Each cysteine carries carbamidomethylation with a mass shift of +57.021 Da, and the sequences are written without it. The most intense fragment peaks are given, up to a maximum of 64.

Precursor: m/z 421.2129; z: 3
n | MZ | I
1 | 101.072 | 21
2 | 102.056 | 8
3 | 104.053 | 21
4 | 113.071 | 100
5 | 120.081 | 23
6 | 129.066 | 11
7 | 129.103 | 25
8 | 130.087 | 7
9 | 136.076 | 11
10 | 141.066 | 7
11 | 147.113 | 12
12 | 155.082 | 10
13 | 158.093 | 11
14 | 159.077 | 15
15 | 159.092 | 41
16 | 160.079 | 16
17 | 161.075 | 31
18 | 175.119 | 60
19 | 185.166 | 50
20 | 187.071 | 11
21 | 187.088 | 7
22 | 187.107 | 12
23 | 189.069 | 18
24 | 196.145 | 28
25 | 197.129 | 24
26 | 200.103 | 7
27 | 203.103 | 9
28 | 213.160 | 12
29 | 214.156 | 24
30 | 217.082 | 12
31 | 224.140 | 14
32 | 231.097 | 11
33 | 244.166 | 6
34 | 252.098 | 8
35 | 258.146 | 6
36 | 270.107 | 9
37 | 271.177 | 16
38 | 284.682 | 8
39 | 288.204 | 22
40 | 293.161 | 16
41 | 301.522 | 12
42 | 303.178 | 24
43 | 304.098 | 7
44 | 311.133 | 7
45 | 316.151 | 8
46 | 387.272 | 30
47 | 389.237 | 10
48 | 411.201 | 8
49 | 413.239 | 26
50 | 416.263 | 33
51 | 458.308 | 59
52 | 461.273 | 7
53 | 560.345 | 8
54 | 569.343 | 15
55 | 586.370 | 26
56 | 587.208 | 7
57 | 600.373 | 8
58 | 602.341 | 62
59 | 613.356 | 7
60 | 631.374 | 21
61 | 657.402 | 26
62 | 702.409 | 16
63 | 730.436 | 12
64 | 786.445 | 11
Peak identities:
y1+ 175.119
y2+ 288.204
y3+ 387.272
y4+ 458.308
y5+ 586.370
y6+ 657.402
y7+ 786.445
b2+ 189.069
b3+ 304.098
y1-NH3+ 158.093
y2-NH3+ 271.177
y5-NH3+ 569.343
b6-H2O+ 587.208
a2+ 161.075
immonium Q 101.072
immonium E 102.056
immonium M 104.053
Sequence: GMDATEAQAVLR (99%)
Modifications: none; Formula: C51H88N16O19S; Calculated monoisotopic mass: 1260.6132 Da; Error: +2.9 ppm; Backbone bonds with an ion: 9 of 11; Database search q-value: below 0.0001; From protein: Large ribosomal subunit protein uL22 (rplV, A0ABY6IHZ5)

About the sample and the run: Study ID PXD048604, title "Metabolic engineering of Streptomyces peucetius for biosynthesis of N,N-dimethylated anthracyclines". The sample was sourced from Streptomyces peucetius subsp. caesius. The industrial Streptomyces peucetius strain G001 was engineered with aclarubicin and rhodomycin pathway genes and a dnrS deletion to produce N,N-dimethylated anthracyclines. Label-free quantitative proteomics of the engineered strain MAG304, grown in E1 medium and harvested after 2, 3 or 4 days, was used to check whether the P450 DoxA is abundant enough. Proteolysis: trypsin. The measurements used Q Exactive HF as the mass spectrometer and HCD for fragmentation.